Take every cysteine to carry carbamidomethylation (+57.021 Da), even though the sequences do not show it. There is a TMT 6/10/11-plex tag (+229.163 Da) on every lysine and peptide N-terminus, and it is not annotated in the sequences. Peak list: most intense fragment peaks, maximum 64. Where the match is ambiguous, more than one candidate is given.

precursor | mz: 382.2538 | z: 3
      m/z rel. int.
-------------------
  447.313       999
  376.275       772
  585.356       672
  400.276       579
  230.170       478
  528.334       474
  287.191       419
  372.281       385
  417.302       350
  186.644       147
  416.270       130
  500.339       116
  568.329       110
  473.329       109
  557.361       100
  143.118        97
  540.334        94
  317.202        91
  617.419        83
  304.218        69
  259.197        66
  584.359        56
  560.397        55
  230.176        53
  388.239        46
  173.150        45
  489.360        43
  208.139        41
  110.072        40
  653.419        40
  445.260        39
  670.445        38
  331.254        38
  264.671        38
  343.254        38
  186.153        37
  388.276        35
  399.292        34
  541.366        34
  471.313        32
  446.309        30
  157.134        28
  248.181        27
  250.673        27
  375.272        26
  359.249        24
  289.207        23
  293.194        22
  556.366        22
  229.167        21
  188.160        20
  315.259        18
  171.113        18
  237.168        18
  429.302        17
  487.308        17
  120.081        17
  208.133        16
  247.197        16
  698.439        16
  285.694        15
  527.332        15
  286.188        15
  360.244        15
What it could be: {"GIQGLAK": "confident, 99%"}
Calculated mass: 1143.7381 Da; Mass error: +1.2 ppm; Intensity explained: 73%; Cleavages seen: 6 of 6; Protein match: Flap endonuclease 1 (FEN1, P39748); Protein positions: 2-8
Explained peaks:
447.313 → y2
376.275 → y1
585.356 → b4
400.276 → b2
230.170 → cleaved tag
528.334 → b3
287.191 → b1
372.281 → a2
500.339 → a3
568.329 → b4-NH3
557.361 → a4
143.118 → internal-GL-CO
617.419 → y4
259.197 → a1
560.397 → y3
670.445 → a5
359.249 → y1-NH3
171.113 → internal-GL
429.302 → y2-H2O
698.439 → b5

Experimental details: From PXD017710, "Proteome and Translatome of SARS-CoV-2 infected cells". Species of origin: Homo sapiens. Sample conditions: run type: fraction series; material: cells; fraction: 6. Proteolysis was carried out with trypsin. Data were collected with HCD fragmentation on Q Exactive HF.